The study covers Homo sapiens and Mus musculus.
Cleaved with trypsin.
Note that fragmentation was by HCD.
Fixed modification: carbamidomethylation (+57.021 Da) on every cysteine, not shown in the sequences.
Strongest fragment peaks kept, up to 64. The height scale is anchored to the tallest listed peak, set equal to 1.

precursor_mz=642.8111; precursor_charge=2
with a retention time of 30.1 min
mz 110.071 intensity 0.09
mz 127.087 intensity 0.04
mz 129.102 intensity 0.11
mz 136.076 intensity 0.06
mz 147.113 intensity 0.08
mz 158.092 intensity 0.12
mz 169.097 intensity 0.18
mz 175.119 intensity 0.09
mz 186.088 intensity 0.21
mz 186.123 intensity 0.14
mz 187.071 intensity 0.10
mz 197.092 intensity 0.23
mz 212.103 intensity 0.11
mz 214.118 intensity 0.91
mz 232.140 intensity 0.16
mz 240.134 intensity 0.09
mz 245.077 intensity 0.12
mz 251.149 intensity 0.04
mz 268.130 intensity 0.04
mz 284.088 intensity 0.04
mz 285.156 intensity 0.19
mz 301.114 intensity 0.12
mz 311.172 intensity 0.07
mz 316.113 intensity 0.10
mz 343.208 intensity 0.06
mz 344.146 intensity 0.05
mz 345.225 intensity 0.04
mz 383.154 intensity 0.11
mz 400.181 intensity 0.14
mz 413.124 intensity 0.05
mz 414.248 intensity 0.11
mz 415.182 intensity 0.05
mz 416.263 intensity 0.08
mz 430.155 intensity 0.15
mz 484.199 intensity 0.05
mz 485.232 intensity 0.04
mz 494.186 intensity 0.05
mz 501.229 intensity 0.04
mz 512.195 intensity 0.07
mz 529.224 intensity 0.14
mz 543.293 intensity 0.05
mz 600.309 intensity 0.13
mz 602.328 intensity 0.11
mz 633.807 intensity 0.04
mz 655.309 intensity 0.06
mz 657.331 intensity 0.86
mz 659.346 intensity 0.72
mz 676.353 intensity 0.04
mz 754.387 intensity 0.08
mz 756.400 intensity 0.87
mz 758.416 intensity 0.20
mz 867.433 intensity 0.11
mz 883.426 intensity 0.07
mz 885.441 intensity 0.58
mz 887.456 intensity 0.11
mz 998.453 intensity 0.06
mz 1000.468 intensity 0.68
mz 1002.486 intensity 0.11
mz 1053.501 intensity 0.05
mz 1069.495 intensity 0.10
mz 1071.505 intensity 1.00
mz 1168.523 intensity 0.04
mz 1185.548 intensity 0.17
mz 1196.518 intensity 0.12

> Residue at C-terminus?
R, that is, arginine.

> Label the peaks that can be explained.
[(175.119, "y1"), (232.140, "y2"), (345.225, "y3"), (416.263, "y4"), (602.328, "y6"), (659.346, "y7"), (758.416, "y8"), (887.456, "y9"), (1002.486, "y10"), (1071.505, "y11"), (1185.548, "y12"), (214.118, "b2"), (158.092, "y1-NH3"), (1168.523, "y12-NH3"), (197.092, "b2-NH3"), (186.123, "a2"), (633.807, "precursor-H2O²⁺"), (344.146, "int. DEV")]

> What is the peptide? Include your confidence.
VNS(-h2o)DEVGGEALGR
Assignment confidence: 0.85
Not ruled out: something unlisted - 0.15

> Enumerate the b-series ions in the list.
b2.

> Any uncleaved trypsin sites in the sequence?
Missed sites: 0.

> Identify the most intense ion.
The signal at m/z 1071.505 corresponds to y11, namely the last 11 residues (SDEVGGEALGR), charge 1+.